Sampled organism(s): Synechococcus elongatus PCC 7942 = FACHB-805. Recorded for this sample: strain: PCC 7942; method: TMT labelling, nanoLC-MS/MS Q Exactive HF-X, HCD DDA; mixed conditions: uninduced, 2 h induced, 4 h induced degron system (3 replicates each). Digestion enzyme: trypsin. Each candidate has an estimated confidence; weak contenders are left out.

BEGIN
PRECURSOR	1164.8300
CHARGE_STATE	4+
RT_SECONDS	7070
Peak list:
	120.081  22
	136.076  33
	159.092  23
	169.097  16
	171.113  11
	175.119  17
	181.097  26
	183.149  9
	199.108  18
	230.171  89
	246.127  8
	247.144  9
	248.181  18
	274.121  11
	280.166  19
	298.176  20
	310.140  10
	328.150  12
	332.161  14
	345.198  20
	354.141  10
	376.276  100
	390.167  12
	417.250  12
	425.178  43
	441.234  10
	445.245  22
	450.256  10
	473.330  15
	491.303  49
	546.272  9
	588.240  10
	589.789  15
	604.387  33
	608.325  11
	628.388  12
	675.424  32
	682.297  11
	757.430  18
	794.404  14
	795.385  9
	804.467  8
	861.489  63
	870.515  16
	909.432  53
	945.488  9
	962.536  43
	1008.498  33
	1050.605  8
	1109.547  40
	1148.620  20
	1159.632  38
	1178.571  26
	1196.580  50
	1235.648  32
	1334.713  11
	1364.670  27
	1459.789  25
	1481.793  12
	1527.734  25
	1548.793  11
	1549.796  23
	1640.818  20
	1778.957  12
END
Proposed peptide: [TMT6plex]-GYTGWDVTSPAYIM[Oxidation]ETDNGSTLC[Carbamidomethyl]IPTVFVSWTGEALDK[TMT6plex]
P(correct): 0.90
Also possible: none close
Modifications: a TMT 6/10/11-plex tag on the N-terminus, oxidation on M14, carbamidomethylation on C23 and a TMT 6/10/11-plex tag on K38
Share of listed intensity explained: 73%
Bonds covered: 22 of 37
Measured neutral mass: 4655.291 Da
Stretches of unproven order: G1-Y2, T3-G4, P10-A11, M14-I24, P25-V27
Annotation:
120.081: imm(F)
136.076: imm(Y)
159.092: imm(W)
169.097: internal PA
171.113: internal PT-28
181.097: internal PT-18
199.108: internal PT
230.171: intact tag
246.127: internal LC[Carbamidomethyl]-28
247.144: internal VF
274.121: internal LC[Carbamidomethyl]
280.166: internal PTV-18
298.176: internal PTV
332.161: internal PAY
376.276: y1
390.167: internal IM[Oxidation]E
445.245: internal PAYI
450.256: b2
491.303: y2
604.387: y3
608.325: b4
675.424: y4
794.404: b5
804.467: y5
861.489: y6
909.432: b6
962.536: y7
1008.498: b7
1109.547: b8
1148.620: y8
1178.571: b9-18
1196.580: b9
1235.648: y9
1334.713: y10
1364.670: b11
1481.793: y11
1527.734: b12
1640.818: b13
1778.957: y14